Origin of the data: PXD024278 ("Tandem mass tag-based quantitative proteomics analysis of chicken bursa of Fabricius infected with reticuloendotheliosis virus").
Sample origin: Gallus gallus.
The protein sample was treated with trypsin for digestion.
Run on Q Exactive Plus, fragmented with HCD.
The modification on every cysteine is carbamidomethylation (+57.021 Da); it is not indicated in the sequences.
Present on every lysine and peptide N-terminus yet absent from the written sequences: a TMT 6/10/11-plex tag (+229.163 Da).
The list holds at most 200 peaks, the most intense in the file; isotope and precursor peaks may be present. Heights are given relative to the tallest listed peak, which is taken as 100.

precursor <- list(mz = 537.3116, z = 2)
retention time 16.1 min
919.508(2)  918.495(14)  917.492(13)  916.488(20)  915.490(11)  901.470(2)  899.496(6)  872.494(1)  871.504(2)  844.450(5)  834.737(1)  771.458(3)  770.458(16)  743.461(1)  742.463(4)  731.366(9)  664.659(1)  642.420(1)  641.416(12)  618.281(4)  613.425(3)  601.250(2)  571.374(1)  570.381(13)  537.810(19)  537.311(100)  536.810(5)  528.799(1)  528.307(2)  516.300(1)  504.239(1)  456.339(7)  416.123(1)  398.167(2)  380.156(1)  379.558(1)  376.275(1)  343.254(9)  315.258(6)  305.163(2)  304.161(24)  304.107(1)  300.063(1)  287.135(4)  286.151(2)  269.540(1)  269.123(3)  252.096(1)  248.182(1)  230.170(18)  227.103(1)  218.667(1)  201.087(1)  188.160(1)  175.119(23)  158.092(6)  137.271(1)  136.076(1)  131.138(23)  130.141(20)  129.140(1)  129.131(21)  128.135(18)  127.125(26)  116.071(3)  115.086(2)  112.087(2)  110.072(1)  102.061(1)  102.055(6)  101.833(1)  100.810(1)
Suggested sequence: LINAEER (favoured, 70%); LLNAEER (outside chance, 30%)
Measured neutral mass: 1072.609 Da
Identified fragments (first sequence):
| m/z | ion |
|---|---|
| 102.06 | imm E |
| 112.09 | imm R-NH3 |
| 127.13 | tag reporter |
| 128.14 | tag reporter |
| 129.13 | tag reporter |
| 129.14 | tag reporter |
| 130.14 | tag reporter |
| 131.14 | tag reporter |
| 158.09 | y1-NH3 |
| 175.12 | y1 |
| 201.09 | int(AE) |
| 230.17 | whole tag |
| 286.15 | y2-H2O |
| 287.14 | y2-NH3 |
| 304.16 | y2 |
| 305.16 | y2+i |
| 315.26 | a1 |
| 343.25 | b1 |
| 456.34 | b2 |
| 504.24 | y4 |
| 528.31 | precursor-H2O²⁺ |
| 528.80 | precursor-NH3²⁺ |
| 537.31 | precursor²⁺ |
| 537.81 | precursor²⁺+i |
| 570.38 | b3 |
| 601.25 | y5-NH3 |
| 613.43 | a4 |
| 618.28 | y5 |
| 641.42 | b4 |
| 642.42 | b4+i |
| 731.37 | y6 |
| 742.46 | a5 |
| 743.46 | a5+i |
| 770.46 | b5 |
| 771.46 | b5+i |
| 871.50 | a6 |
| 899.50 | b6 |